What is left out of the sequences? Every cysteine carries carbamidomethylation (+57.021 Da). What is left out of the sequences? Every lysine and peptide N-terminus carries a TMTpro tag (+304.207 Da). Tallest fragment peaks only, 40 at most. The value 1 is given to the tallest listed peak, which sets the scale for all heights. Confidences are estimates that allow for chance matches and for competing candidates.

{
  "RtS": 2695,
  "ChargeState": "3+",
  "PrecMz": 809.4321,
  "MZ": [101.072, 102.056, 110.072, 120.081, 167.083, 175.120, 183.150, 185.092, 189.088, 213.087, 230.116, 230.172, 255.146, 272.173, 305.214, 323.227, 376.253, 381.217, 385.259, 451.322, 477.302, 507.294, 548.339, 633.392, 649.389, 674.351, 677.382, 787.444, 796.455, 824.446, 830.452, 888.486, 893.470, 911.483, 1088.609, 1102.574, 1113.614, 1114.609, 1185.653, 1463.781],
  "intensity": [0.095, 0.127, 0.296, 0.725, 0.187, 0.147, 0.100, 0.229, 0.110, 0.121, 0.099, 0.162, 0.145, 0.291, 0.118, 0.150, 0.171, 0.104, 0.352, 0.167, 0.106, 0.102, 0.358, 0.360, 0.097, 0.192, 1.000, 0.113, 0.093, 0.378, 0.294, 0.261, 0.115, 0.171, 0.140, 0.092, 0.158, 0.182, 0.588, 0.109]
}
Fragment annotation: y1+ = 175.120, y2+ = 272.173, y3+ = 385.259, y6+ = 674.351, y7+ = 787.444, y8+ = 888.486, y10+ = 1088.609, y11+ = 1185.653, b1+ = 376.253, b2+ = 477.302, b3+ = 548.339, b4+ = 677.382, b5+ = 824.446, b6+ = 911.483, y2-NH3+ = 255.146, b6-H2O+ = 893.470, a4+ = 649.389, a5+ = 796.455, internal-PS-H2O = 167.083, internal-PS = 185.092, internal-ST = 189.088, internal-TQ = 230.116, imm. Q = 101.072, imm. E = 102.056, imm. F = 120.081, whole tag = 305.214
Putative peptide: ATAEFSTQTPSLTLSSDIPR
Chance of being right: 99%
Alternatives: none
Mods: only the fixed ones
Formula: C99[13C]7H173N25[15N]2O37
Precursor error: +3.4 ppm
Explained intensity: 73%
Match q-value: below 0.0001
From protein: Protein bassoon (Bsn, O88737)
Location: 1505-1524
Observed mass: 2425.274 Da
Order not shown by the fragments: T7-T9, S11-L12, S15-D17

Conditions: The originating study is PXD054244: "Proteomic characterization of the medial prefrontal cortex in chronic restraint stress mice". The origin of the sample is Mus musculus. Protease: trypsin. Instrument of acquisition: Orbitrap Fusion Lumos.